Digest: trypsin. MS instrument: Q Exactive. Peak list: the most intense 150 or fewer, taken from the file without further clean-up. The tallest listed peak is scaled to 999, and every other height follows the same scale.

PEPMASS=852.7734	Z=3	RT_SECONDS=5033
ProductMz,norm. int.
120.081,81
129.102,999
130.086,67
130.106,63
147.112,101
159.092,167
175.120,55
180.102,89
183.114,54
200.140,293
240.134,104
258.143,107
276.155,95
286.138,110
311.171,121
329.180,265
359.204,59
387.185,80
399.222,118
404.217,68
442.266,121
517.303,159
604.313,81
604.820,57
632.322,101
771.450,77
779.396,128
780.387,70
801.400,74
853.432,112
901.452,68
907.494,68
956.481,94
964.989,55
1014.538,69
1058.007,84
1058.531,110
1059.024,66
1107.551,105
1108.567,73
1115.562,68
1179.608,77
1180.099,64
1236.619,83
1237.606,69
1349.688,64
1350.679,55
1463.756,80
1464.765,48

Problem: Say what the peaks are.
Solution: y1-18 (129.10), b2 (200.14), b3 (329.18), immonium W (159.09), y4 (517.30), y6 (779.40), b3-18 (311.17), b4 (442.27), y2-18 (258.14), y9 (1107.55), y5 (632.32), y1 (147.11), y2 (276.16), y16-17^2+ (956.48), y10 (1236.62), b10^2+ (604.31), immonium F (120.08), y12 (1463.76), y3-17 (387.19), y7 (907.49), y3 (404.22), y1-17 (130.09), y11 (1349.69), y1-18 isotope (130.11), b10^2+ isotope (604.82), y16^2+ (964.99), b2-17 (183.11), y12 isotope (1464.77)

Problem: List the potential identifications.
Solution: AKELWQSIHNLEAEKFDLQEK (confidence 99%)

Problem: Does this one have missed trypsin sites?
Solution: 2, C-terminal to K2 and K15.

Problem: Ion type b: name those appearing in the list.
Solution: b2, b3, b4 and b10.

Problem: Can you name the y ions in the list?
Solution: y1, y2, y3, y4, y5, y6, y7, y9, y10, y11, y12 and y16.

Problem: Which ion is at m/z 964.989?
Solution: m/z 964.989 corresponds to y16^2+, i.e. the last 16 residues (QSIHNLEAEKFDLQEK), charge 2+.